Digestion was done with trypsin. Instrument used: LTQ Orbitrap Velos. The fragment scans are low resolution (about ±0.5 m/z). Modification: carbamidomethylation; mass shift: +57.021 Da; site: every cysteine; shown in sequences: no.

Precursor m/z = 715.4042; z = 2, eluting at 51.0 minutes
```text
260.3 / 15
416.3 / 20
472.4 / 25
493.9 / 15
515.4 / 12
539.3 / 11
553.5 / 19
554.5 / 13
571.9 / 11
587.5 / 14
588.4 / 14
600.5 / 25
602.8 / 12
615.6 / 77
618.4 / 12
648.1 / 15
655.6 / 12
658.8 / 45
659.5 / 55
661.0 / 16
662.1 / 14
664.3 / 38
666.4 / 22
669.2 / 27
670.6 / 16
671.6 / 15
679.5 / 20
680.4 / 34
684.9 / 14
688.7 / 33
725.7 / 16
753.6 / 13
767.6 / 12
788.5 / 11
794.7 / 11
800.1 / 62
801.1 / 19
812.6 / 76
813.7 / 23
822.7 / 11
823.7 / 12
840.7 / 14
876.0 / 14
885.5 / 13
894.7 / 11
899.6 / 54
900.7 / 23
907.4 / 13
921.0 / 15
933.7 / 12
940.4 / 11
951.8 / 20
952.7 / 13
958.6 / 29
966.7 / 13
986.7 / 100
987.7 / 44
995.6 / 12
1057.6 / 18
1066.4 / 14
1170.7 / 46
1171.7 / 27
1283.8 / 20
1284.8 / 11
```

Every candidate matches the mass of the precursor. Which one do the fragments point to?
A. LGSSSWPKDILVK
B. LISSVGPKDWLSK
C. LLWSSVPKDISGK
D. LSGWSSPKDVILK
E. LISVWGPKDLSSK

It's D: LSGWSSPKDVILK. Matched b and y ions per candidate: 7 for A, 5 for B, 4 for C, 14 for D and 5 for E.

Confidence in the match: 0.99
Fragment assignments: y2 260.3, y4 472.4, y5 587.5, y7 812.6, y8 899.6, y9 986.7, y9++ 493.9, y11++ 615.6, y12++ 658.8, b6 618.4, b9 958.6, b10 1057.6, b11 1170.7, b12 1283.8, b9-H2O 940.4, a4 416.3, y7 iso1 813.7, y8 iso1 900.7, y9 iso1 987.7, b11 iso1 1171.7, b12 iso1 1284.8